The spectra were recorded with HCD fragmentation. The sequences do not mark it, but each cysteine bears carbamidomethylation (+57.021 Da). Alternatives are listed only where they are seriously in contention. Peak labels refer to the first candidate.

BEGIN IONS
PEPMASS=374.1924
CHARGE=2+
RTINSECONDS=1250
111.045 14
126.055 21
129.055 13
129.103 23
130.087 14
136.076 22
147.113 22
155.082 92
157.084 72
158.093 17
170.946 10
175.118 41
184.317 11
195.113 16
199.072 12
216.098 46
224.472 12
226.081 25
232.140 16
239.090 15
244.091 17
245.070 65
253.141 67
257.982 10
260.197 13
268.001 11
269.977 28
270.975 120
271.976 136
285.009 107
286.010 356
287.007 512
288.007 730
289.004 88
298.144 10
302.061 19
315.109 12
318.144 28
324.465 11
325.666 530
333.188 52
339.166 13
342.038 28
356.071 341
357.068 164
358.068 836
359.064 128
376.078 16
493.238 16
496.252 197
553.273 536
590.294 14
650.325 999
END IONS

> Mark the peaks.
136.076 -> immonium Y; 158.093 -> y1-NH3+; 175.118 -> y1+; 195.113 -> b2+; 232.140 -> y2+; 318.144 -> internal PGY; 325.666 -> y6++; 333.188 -> y3+; 496.252 -> y4+; 553.273 -> y5+; 650.325 -> y6+

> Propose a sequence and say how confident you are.
* PPGYTGR [near certain, 99%]

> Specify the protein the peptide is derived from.
Delta-like protein 1 (DLL1, O00548), residues 470 to 476; the same sequence is also encoded elsewhere (other genes: 3).

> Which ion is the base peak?
The annotation at m/z 650.325 is y6+, which stands for the last 6 residues (PGYTGR), charge 1+.